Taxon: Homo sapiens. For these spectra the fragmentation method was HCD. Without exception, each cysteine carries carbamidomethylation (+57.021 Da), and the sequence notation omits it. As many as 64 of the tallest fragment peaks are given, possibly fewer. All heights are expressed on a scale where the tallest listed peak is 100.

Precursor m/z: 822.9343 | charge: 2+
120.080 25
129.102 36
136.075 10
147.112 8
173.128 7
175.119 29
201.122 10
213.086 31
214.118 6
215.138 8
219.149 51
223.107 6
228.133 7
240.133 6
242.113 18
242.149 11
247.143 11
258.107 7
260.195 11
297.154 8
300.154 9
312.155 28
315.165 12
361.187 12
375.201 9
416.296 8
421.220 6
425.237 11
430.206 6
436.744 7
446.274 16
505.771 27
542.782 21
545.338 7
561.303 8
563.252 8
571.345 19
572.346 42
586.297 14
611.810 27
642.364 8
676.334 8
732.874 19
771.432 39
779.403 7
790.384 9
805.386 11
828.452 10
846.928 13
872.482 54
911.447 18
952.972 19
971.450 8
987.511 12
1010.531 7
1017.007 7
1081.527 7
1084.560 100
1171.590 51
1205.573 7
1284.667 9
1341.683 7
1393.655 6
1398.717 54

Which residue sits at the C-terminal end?
Arginine, R.

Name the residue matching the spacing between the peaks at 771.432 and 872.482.
Spacing 101.050 -> threonine (T), residue mass 101.048.

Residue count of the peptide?
A total of 15 residues.

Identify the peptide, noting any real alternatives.
FVGGLSPDTPEEKIR
Match confidence: 0.99

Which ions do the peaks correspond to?
175.119 is y1 +R, 416.296 is y3 +KI, 545.338 is y4 +E, 771.432 is y6 +PE, 872.482 is y7 +T, 436.744 is y7^2+, 987.511 is y8 +D, 1084.560 is y9 +P, 542.782 is y9^2+, 1171.590 is y10 +S, 586.297 is y10^2+, 1284.667 is y11 +L, 1398.717 is y13 +GG, 247.143 is b2 +FV, 361.187 is b4 +GG, 561.303 is b6 +LS, 219.149 is a2, 173.128 is internal-LS-CO, 201.122 is internal-LS, 213.086 is internal-PD, 214.118 is internal-VGG, 228.133 is internal-GGL, 315.165 is internal-GGLS, 120.080 is Imm-F

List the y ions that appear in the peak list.
y1, y3, y4, y6, y7, y8, y9, y10, y11 and y13.

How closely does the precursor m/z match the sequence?
The m/z should be 822.9332 in theory, so the error is +1.3 ppm.